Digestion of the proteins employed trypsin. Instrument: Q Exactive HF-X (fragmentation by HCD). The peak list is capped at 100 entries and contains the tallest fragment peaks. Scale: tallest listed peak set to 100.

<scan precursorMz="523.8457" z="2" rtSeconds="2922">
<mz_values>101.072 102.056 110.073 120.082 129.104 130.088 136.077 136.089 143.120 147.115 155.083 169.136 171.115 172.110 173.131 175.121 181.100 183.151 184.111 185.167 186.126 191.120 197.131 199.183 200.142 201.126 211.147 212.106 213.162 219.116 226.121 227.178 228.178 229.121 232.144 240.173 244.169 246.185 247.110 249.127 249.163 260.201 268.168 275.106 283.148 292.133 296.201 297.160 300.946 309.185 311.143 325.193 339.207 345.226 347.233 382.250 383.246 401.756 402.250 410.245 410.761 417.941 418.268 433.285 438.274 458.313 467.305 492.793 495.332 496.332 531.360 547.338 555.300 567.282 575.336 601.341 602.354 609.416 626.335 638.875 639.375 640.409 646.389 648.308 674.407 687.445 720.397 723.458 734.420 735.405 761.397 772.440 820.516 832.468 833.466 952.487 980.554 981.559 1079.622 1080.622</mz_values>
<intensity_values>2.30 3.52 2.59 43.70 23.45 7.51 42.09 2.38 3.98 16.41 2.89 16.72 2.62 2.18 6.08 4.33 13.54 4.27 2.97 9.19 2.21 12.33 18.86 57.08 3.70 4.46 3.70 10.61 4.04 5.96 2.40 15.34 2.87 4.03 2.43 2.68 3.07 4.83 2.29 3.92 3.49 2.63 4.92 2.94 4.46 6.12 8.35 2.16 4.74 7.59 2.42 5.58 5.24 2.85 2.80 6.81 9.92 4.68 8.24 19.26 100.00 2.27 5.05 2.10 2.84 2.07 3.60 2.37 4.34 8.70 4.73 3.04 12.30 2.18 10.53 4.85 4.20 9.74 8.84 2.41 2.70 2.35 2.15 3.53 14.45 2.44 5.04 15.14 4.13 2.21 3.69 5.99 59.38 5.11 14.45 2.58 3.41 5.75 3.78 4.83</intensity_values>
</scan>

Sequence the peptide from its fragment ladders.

Neutral mass 1045.677 Da (precursor m/z 523.8457, 2+).

y ladder, read from the C-terminal end, beginning with water plus a proton (19.018):
y1 147.115: +128.097 = K
y2 246.185: +99.070 = V
y3 383.246: +137.061 = H
y4 496.332: +113.086 = L/I
y5 609.416: +113.084 = L/I
y6 723.458: +114.042 = N
y7 820.516: +97.058 = P
From the final y ion to the full peptide (MH+): 226.17 = a mass that would fit L/I + L/I

Reading the b ions from the N-terminus, with a proton (1.007) as the start:
b2 227.178: +226.171 = a mass that would fit L/I + L/I
b4 438.274: +211.096 = possibly N + P (order not shown)

Sequence with mass gaps: [226.171 Da]PNLLHVK. Mass does not tell L from I, so L stands for either.

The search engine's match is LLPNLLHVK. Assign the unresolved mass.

- LL: calculated 226.168, observed 226.171
Peptide mass: 1045.665 Da (calculated).

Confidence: near certain, 99%
Fragment ions:
* 147.12 = y1 +K
* 246.19 = y2 +V
* 383.25 = y3 +H
* 496.33 = y4 +L
* 609.42 = y5 +L
* 723.46 = y6 +N
* 820.52 = y7 +P
* 410.76 = y7 2+
* 467.31 = y8 2+ +L
* 227.18 = b2 +LL
* 438.27 = b4 +PN
* 129.10 = y1-H2O
* 130.09 = y1-NH3
* 402.25 = y7-NH3 2+
* 199.18 = a2
* 325.19 = internal LPN
* 575.34 = internal PNLLH
* 674.41 = internal PNLLHV
* 110.07 = Imm-H
Probable co-eluting peptide: YQPVVFLDATTGKK (3+, m/z 522.96): b2 292.13, y4 433.29, y7 720.40, y9 980.55, y10 1079.62